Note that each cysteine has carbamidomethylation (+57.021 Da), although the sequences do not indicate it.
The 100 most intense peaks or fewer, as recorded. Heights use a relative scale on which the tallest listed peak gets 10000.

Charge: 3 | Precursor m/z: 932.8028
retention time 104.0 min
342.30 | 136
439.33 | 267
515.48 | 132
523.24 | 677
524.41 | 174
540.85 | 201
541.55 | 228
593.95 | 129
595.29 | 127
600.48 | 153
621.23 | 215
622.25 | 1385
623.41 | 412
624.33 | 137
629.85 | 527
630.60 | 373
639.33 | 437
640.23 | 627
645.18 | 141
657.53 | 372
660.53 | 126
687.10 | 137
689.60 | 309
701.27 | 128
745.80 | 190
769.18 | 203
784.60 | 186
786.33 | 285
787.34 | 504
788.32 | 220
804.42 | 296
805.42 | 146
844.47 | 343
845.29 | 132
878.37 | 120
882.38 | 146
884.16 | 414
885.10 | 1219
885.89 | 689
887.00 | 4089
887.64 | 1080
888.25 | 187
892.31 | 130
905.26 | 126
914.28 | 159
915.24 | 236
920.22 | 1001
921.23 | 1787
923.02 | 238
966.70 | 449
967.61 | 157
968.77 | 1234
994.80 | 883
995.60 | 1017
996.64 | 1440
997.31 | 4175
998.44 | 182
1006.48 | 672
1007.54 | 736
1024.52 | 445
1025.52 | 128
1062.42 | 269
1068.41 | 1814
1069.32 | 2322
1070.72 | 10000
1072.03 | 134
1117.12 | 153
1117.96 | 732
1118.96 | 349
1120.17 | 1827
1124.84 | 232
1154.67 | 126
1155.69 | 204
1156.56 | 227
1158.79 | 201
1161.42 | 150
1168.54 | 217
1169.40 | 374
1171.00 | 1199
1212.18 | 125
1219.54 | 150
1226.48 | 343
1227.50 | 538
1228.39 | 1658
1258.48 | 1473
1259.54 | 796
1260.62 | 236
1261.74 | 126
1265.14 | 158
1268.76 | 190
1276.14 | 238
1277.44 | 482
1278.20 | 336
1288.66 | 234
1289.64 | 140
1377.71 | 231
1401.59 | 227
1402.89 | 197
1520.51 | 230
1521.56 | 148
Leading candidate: QNVDTVFGYPGGAILPVYDAIHNSDK[+6.0201]
Confidence: 0.99
Molecular formula: C120[13C]6H188N32O40
Calculated mass: 2795.3862 Da
Bonds covered: 9 of 25
Taxon: Saccharomyces cerevisiae
Residues whose order the peaks leave open: Q1-V3, P10-I14, L15-V17, Y18-K26
What each peak is: 1070.72 y(20)++, 997.31 y(19)++, 887.00 y(17)++, 1120.17 y(21)++, 1068.41 y(9), 1228.39 y(23)++, 968.77 y(18)++, 1171.00 y(22)++, 994.80 b(19)-H2O++, 1007.54 b(9)-NH3, 1006.48 b(9)-H2O, 787.34 b(7)-NH3, 1024.52 b(9), 639.33 b(6)-H2O, 844.47 b(8)-NH3, 804.42 b(7), 786.33 b(7)-H2O, 1288.66 b(13)-H2O, 1377.71 y(12), 788.32 b(7)-NH3 isotope, 805.42 b(7) isotope, 1289.64 b(13)-H2O isotope, 845.29 b(8)-NH3 isotope, 1025.52 b(9) isotope

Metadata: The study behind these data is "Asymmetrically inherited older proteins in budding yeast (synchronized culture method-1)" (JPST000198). This sample is of Saccharomyces cerevisiae origin. Digested with trypsin. Instrument used: LTQ Orbitrap. Fragments were measured at unit resolution, so match them within 0.5 m/z.